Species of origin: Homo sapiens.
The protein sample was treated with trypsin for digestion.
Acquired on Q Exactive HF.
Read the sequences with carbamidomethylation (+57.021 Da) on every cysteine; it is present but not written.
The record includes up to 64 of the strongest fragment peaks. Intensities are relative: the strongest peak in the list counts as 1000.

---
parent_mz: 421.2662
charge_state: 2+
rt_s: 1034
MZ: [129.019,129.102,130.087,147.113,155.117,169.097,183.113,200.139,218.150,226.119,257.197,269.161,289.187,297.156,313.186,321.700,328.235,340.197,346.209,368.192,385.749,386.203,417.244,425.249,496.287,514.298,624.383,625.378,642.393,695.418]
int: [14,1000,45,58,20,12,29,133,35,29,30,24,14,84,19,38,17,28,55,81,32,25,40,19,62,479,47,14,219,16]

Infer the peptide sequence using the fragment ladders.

The precursor ion at m/z 421.2662 carries charge 2+, so its neutral mass is 840.518 Da.

y fragments, read from the C-terminus, starting with one water and one proton (19.018):
y1 147.113: +128.095 = K
y2 218.150: +71.037 = A
y3 289.187: +71.037 = A
y4 346.209: +57.022 = G
y5 417.244: +71.035 = A
y6 514.298: +97.054 = P
y7 642.393: +128.095 = K
Step from the final y ion to the whole peptide (MH+): 199.13 = possibly A + K (order not shown)

b-ion ladder, read starting at the N-terminus, from a single proton (1.007):
b2 200.139: +199.132 = possibly A + K (order not shown)
b3 328.235: +128.096 = K
b(n) 624.383: +296.148 = an open gap
b(n) 695.418: +71.035 = A
What remains between the final b ion and the whole peptide (MH+, less water)? 128.10 = K

Combined: (199.132 Da)KPAGAAK. These steps give only the mass of each gap.

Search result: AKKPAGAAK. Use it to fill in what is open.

AK accounts for the 199.132 gap (calc. 199.132).
The peptide's calculated mass is 840.518 Da.

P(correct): 99%
Fragment ions:
m/z 129.10: y1-H2O
m/z 130.09: y1-NH3
m/z 147.11: y1
m/z 169.10: PA internal
m/z 183.11: b2-NH3
m/z 200.14: b2
m/z 218.15: y2
m/z 226.12: PAG internal
m/z 257.20: KK internal
m/z 289.19: y3
m/z 297.16: PAGA internal
m/z 313.19: y7-NH3++
m/z 321.70: y7++
m/z 328.24: b3
m/z 346.21: y4
m/z 368.19: PAGAA internal
m/z 385.75: y8++
m/z 417.24: y5
m/z 514.30: y6
m/z 624.38: b7
m/z 642.39: y7
m/z 695.42: b8